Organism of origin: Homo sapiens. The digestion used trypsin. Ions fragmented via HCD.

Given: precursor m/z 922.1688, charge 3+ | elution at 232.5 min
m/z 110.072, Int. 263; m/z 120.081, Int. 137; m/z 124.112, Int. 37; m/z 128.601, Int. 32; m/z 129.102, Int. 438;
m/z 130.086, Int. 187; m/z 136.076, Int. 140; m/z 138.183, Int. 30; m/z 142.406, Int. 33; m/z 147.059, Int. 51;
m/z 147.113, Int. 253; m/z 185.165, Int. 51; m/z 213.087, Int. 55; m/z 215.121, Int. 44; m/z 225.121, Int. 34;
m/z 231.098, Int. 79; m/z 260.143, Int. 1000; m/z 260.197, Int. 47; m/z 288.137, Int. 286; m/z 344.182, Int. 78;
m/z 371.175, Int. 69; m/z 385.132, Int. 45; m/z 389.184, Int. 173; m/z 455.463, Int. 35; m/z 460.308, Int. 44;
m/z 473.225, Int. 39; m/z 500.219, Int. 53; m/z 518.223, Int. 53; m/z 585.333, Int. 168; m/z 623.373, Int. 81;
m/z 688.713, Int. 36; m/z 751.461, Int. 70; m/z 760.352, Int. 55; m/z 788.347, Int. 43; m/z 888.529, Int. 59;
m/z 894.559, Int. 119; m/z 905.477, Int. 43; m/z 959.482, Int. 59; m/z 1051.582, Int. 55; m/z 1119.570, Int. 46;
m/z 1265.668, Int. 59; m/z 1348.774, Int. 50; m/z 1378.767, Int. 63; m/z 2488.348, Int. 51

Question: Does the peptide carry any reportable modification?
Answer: Yes. Modification(s): carbamylation on the N-terminus.

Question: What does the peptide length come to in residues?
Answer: 23 residues in total.

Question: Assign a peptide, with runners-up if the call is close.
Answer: (carb)-MLTELEKALNSIIDVYHKYSLIK
Chance of being right: 0.99

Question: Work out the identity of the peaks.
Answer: 110.072 is immonium H, 129.102 is y1-H2O, 130.086 is y1-NH3, 136.076 is immonium Y, 147.059 is a1, 147.113 is y1, 213.087 is int TE-H2O, 231.098 is int TE, 260.143 is a2, 260.197 is y2, 288.137 is b2, 344.182 is int LTE, 371.175 is b3-H2O, 389.184 is b3, 460.308 is y4, 473.225 is int TELE, 500.219 is b4-H2O, 518.223 is b4, 623.373 is y5, 751.461 is y6, 760.352 is b6, 888.529 is y7, 959.482 is b8, 1051.582 is y8, 1265.668 is y10, 1378.767 is y11

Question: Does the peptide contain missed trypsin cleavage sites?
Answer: 2 left uncut: after K7 and K18.